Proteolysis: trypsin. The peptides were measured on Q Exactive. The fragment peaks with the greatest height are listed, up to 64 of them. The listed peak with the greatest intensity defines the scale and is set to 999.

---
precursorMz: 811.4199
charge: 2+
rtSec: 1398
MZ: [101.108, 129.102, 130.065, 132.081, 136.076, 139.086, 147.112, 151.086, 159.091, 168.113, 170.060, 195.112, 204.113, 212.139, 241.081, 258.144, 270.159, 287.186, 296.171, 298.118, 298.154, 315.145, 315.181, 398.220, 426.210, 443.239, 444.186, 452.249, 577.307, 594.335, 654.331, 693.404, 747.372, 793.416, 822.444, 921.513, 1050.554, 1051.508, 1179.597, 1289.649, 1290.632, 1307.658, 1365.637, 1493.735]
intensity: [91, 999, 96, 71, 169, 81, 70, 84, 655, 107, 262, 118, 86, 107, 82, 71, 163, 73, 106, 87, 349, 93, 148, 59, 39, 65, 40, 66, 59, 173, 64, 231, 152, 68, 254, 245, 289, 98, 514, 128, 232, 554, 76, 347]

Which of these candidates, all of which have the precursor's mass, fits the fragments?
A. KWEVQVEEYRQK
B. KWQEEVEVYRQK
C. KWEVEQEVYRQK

Option B. The matched b and y ions number 7 for A, 13 for B and 9 for C.

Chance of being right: 99%
Peak identities: 101.108 a_1 | 129.102 y_1-H2O | 136.076 Y immonium | 147.112 y_1 | 159.091 W immonium | 258.144 y_2-NH3 | 287.186 a_2 | 298.154 b_2-NH3 | 315.145 internal-WQ | 315.181 b_2 | 426.210 b_3-NH3 | 443.239 b_3 | 444.186 internal-WQE | 577.307 y_4-NH3 | 594.335 y_4 | 654.331 y_10++ | 693.404 y_5 | 747.372 y_11++ | 822.444 y_6 | 921.513 y_7 | 1050.554 y_8 | 1179.597 y_9 | 1289.649 y_10-H2O | 1290.632 y_10-NH3 | 1307.658 y_10 | 1493.735 y_11